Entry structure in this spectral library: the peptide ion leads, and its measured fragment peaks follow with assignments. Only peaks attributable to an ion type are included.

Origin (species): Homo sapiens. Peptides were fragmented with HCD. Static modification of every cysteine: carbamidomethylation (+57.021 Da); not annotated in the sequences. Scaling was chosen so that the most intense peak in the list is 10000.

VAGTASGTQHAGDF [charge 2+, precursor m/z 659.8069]
  101.07 (903) imm. Q
  110.07 (7749) imm. H
  120.08 (4348) imm. F
  131.08 (889) GT-CO internal
  143.12 (10000) a_2
  159.08 (3240) GT internal
  166.09 (1034) y_1
  171.11 (9082) b_2
  173.09 (1031) TA internal
  209.10 (1285) HA internal
  228.13 (4456) b_3
  244.09 (676) AGD internal
  301.15 (2522) AGTA internal
  311.17 (2299) b_4-H2O
  329.18 (875) b_4
  382.21 (765) b_5-H2O
  537.24 (965) y_11-H2O++
  546.23 (5356) y_5
  656.28 (738) y_6-H2O
  674.30 (1055) y_6
  775.34 (892) y_7
  832.37 (4272) y_8
  901.38 (1146) y_9-H2O
  919.39 (9712) y_9
  990.42 (4805) y_10
  1130.50 (1234) y_12-H2O
  1148.49 (6392) y_12
  1219.53 (2428) y_13
Estimated probability: 0.99

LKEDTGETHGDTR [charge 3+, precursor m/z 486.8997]
  110.07 (704) imm. H
  158.09 (195) y_1-NH3
  159.08 (210) TG internal
  175.12 (573) y_1
  187.07 (186) GE internal
  195.09 (200) HG internal
  199.07 (199) DT-H2O internal
  217.08 (158) DT internal
  225.16 (197) b_2-NH3
  227.07 (264) ED-H2O internal
  239.11 (334) TH internal
  242.19 (585) b_2
  245.08 (283) ED internal
  258.15 (176) y_2-H2O
  259.14 (310) y_2-NH3
  270.11 (162) TGE-H2O internal
  276.17 (10000) y_2
  288.12 (217) TGE internal
  293.14 (731) y_5++
  310.11 (658) HGD internal
  343.66 (450) y_6++
  371.23 (312) b_3
  391.19 (177) y_3
  399.18 (158) y_7-H2O++
  411.16 (608) THGD internal
  436.70 (352) y_8++
  448.22 (1230) y_4
  478.21 (233) y_9-H2O++
  535.72 (345) y_10-H2O++
  544.73 (281) y_10++
  585.27 (1274) y_5
  600.25 (530) y_11-H2O++
  609.25 (368) y_11++
  609.76 (373) y_11++ M+1
  673.31 (188) y_12++
  673.81 (202) y_12++ M+1
  686.32 (1161) y_6
  815.36 (185) y_7
  872.39 (462) y_8
  973.43 (325) y_9
Estimated probability: 0.99

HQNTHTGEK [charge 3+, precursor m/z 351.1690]
  74.06 (540) y_1++
  84.05 (559) imm. E-H2O
  84.08 (6196) imm. K-NH3
  101.07 (593) imm. Q
  101.11 (133) imm. K
  102.06 (442) imm. E
  110.07 (10000) imm. H
  129.10 (2949) y_1-H2O
  130.09 (2026) y_1-NH3
  147.11 (1736) y_1
  159.08 (393) TG internal
  239.12 (143) TH internal
  248.11 (111) b_2-H2O
  249.10 (311) b_2-NH3
  258.15 (178) y_2-H2O
  266.12 (798) b_2
  276.16 (119) y_2
  288.12 (114) TGE internal
  333.18 (609) y_3
  362.16 (319) b_3-H2O
  434.22 (953) y_4
  463.21 (550) b_4-H2O
  481.22 (393) b_4
  571.29 (167) y_5
Estimated probability: 0.99

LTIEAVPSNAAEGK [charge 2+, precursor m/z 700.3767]
  102.06 (440) imm. E
  129.10 (927) y_1-H2O
  130.09 (535) y_1-NH3
  147.11 (794) y_1
  173.09 (646) EA-CO internal
  187.14 (1339) a_2
  197.13 (868) b_2-H2O
  201.09 (721) EA internal
  204.13 (341) y_2
  215.14 (1971) b_2
  243.13 (969) IE internal
  282.14 (199) EAV-H2O internal
  300.16 (292) EAV internal
  310.21 (1137) b_3-H2O
  314.17 (1560) IEA internal
  333.18 (251) y_3
  344.18 (456) TIE internal
  370.17 (265) PSNA internal
  387.19 (235) y_8++
  397.21 (723) EAVP internal
  404.21 (377) y_4
  413.24 (370) IEAV internal
  415.22 (842) TIEA internal
  429.27 (226) a_4
  439.26 (247) b_4-H2O
  441.21 (1002) PSNAA internal
  457.27 (413) b_4
  475.25 (190) y_5
  500.31 (224) a_5
  510.29 (619) b_5-H2O
  528.30 (545) b_5
  570.25 (674) PSNAAE internal
  589.30 (248) y_6
  609.36 (471) b_6-H2O
  676.33 (292) y_7
  755.37 (417) y_8-H2O
  756.36 (282) y_8-NH3
  773.38 (10000) y_8
  872.45 (1891) y_9
  943.49 (2148) y_10
  1054.52 (275) y_11-H2O
  1072.53 (1768) y_11
  1185.61 (476) y_12
Estimated probability: 0.99

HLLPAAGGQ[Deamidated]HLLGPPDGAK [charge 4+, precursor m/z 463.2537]
  110.07 (4097) imm. H
  127.09 (335) GP-CO internal
  129.10 (1586) y_1-H2O
  130.09 (919) y_1-NH3
  147.11 (1385) y_1
  155.08 (337) GP internal
  218.15 (331) y_2
  223.15 (1954) a_2
  244.09 (182) GGQ[Deamidated] internal
  251.15 (6758) b_2
  267.11 (275) Q[Deamidated]H internal
  270.11 (284) PDG internal
  275.17 (2126) y_3
  324.13 (318) GQ[Deamidated]H internal
  341.14 (273) PDGA internal
  346.22 (6377) b_3-H2O
  364.23 (10000) b_3
  367.16 (248) GPPD internal
  381.15 (1302) GGQ[Deamidated]H internal
  390.20 (334) y_4
  487.25 (2200) y_5
  492.26 (303) b_10++
  532.32 (4583) b_5
  584.31 (2468) y_6
  624.32 (1241) y_13++
  641.32 (3018) y_7
  659.84 (733) y_14++
  686.35 (4626) y_15-H2O++
  754.41 (2893) y_8
  846.44 (251) b_9
  867.49 (1223) y_9
Estimated probability: 0.99